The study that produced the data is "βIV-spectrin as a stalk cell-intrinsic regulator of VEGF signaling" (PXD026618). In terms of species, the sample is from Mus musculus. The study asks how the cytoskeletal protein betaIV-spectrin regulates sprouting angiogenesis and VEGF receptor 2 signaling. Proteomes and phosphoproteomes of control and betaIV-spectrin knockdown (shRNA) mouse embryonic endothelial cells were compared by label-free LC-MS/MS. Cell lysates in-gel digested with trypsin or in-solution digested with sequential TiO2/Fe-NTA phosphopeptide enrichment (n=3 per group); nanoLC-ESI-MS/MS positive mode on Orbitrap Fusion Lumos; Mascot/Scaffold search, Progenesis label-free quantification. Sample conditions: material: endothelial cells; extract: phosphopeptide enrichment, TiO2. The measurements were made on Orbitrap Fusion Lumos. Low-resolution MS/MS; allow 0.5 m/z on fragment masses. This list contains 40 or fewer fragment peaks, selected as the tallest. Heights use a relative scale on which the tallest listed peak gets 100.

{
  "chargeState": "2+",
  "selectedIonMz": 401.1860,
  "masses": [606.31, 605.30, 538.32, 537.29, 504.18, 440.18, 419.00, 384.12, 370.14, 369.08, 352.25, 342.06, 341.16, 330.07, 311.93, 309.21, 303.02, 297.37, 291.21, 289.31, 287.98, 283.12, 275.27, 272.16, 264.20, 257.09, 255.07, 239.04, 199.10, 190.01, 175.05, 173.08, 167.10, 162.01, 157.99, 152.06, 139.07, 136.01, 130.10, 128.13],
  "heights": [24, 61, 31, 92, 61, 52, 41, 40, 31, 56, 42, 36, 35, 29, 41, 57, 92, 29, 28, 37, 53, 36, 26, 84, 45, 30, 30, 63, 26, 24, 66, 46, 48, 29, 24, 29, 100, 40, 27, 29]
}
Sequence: S[+79.9663]PPAPPR
Probability correct: 0.95
Elemental formula: C32H53N10O12P
Monoisotopic mass: 800.3582 Da
Neutral mass: 800.357 Da
Stretches of unproven order: S1-P2
Labelled peaks:
175.05 y1
272.16 y2
369.08 y3
440.18 y4
537.29 y5
157.99 y1-17
255.07 y2-17
167.10 b2-98
352.25 parent-98^2
538.32 y5 13C